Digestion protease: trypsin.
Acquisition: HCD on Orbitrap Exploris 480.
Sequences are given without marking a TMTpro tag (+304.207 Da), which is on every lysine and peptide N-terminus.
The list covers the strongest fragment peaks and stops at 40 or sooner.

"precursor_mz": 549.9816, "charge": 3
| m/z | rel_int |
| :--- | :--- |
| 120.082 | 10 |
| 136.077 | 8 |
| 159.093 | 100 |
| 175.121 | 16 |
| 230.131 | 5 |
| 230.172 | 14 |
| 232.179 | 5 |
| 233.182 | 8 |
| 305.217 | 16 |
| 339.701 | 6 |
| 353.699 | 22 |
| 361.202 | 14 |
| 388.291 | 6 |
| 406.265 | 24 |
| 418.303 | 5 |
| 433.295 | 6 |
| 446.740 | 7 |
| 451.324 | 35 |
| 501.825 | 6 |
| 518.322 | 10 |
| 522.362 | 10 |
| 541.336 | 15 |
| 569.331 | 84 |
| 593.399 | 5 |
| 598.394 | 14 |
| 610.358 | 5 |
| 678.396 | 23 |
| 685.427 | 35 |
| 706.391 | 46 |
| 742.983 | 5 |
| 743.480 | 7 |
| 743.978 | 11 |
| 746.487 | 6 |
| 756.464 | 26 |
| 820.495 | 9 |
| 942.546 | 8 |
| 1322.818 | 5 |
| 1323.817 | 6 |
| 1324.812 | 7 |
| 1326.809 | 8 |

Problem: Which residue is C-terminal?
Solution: K, lysine.

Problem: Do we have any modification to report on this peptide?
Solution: Nope.

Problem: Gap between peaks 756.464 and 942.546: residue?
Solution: Delta = 186.082; match: tryptophan (W) (residue mass 186.079).

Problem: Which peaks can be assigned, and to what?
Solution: y1 +K (451.324); y2 +F (598.394); y3 +S (685.427); y4 +A (756.464); y5 +W (942.546); b1 +T (406.265); b2 +Y (569.331); b3 +H (706.391); b3^2 (353.699); b4^2 +W (446.740); a2 (541.336); a3 (678.396); immonium F (120.082); immonium Y (136.077); immonium W (159.093); whole tag (305.217)

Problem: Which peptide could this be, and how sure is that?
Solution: TYHWASFK
Confidence: 99%
Also possible: none

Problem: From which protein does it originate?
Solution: Phosphatidylserine synthase 1 (Ptdss1, Q99LH2), residues 244 to 251 (shared; other genes: 1).

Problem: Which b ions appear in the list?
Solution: b1, b2, b3 and b4.

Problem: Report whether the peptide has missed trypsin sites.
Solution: None present.

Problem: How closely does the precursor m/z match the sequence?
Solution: The calculated m/z comes out at 549.9761, for an error of +9.9 ppm.